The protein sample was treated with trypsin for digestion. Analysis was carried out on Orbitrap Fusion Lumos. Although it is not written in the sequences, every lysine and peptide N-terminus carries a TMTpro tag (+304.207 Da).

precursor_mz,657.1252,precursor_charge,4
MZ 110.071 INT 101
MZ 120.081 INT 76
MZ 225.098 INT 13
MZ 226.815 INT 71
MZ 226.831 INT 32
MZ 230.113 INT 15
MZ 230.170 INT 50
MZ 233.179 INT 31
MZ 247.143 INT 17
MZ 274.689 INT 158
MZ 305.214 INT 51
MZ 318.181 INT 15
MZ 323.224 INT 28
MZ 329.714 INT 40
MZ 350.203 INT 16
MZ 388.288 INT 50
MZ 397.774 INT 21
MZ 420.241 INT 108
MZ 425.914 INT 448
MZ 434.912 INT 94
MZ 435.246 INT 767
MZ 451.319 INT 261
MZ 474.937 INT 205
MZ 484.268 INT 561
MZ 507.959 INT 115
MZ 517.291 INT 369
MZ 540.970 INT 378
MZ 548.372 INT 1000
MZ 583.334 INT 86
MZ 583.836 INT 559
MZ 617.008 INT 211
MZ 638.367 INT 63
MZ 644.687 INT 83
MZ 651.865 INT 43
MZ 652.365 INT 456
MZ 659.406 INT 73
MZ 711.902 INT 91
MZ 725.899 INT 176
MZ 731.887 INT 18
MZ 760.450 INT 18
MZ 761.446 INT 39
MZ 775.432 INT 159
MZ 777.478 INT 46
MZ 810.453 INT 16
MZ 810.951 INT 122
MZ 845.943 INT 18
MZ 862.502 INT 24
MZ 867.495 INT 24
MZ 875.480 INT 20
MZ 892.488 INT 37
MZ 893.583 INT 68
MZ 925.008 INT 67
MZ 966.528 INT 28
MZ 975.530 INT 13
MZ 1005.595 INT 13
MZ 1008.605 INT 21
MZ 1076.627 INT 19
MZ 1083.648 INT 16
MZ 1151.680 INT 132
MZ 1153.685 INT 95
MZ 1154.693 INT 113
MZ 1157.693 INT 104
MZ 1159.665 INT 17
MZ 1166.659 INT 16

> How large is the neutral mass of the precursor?
The value is 2624.472 Da, the product of (m/z − 1.00728) and 4.

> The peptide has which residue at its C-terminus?
Residue: lysine (K).

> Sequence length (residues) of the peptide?
It contains 15 residues.

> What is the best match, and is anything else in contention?
- GKEQDHFVALDTQPK (prob. 99%)

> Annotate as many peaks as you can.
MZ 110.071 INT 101 [imm(H)]
MZ 120.081 INT 76 [imm(F)]
MZ 225.098 INT 13 [n/a]
MZ 226.815 INT 71 [n/a]
MZ 226.831 INT 32 [n/a]
MZ 230.113 INT 15 [TQ internal]
MZ 230.170 INT 50 [n/a]
MZ 233.179 INT 31 [n/a]
MZ 247.143 INT 17 [FV internal]
MZ 274.689 INT 158 [y2^2]
MZ 305.214 INT 51 [tag ion]
MZ 318.181 INT 15 [FVA internal]
MZ 323.224 INT 28 [n/a]
MZ 329.714 INT 40 [n/a]
MZ 350.203 INT 16 [n/a]
MZ 388.288 INT 50 [n/a]
MZ 397.774 INT 21 [b2^2]
MZ 420.241 INT 108 [n/a]
MZ 425.914 INT 448 [n/a]
MZ 434.912 INT 94 [n/a]
MZ 435.246 INT 767 [b6^3]
MZ 451.319 INT 261 [y1]
MZ 474.937 INT 205 [n/a]
MZ 484.268 INT 561 [b7^3]
MZ 507.959 INT 115 [n/a]
MZ 517.291 INT 369 [b8^3]
MZ 540.970 INT 378 [b9^3]
MZ 548.372 INT 1000 [y2]
MZ 583.334 INT 86 [n/a]
MZ 583.836 INT 559 [b5^2]
MZ 617.008 INT 211 [b11^3]
MZ 638.367 INT 63 [n/a]
MZ 644.687 INT 83 [n/a]
MZ 651.865 INT 43 [n/a]
MZ 652.365 INT 456 [b6^2]
MZ 659.406 INT 73 [y3-NH3]
MZ 711.902 INT 91 [n/a]
MZ 725.899 INT 176 [b7^2]
MZ 731.887 INT 18 [n/a]
MZ 760.450 INT 18 [y4-NH3]
MZ 761.446 INT 39 [n/a]
MZ 775.432 INT 159 [b8^2]
MZ 777.478 INT 46 [y4]
MZ 810.453 INT 16 [n/a]
MZ 810.951 INT 122 [b9^2]
MZ 845.943 INT 18 [n/a]
MZ 862.502 INT 24 [n/a]
MZ 867.495 INT 24 [b10^2]
MZ 875.480 INT 20 [y5-NH3]
MZ 892.488 INT 37 [n/a]
MZ 893.583 INT 68 [n/a]
MZ 925.008 INT 67 [b11^2]
MZ 966.528 INT 28 [b12-H2O^2]
MZ 975.530 INT 13 [b12^2]
MZ 1005.595 INT 13 [y6]
MZ 1008.605 INT 21 [n/a]
MZ 1076.627 INT 19 [y7]
MZ 1083.648 INT 16 [n/a]
MZ 1151.680 INT 132 [n/a]
MZ 1153.685 INT 95 [n/a]
MZ 1154.693 INT 113 [n/a]
MZ 1157.693 INT 104 [y8-H2O]
MZ 1159.665 INT 17 [n/a]
MZ 1166.659 INT 16 [b5]

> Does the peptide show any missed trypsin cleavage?
The count is 1, after K2.

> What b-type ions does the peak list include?
b2, b5, b6, b7, b8, b9, b10, b11 and b12.

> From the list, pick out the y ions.
y1, y2, y4, y6 and y7.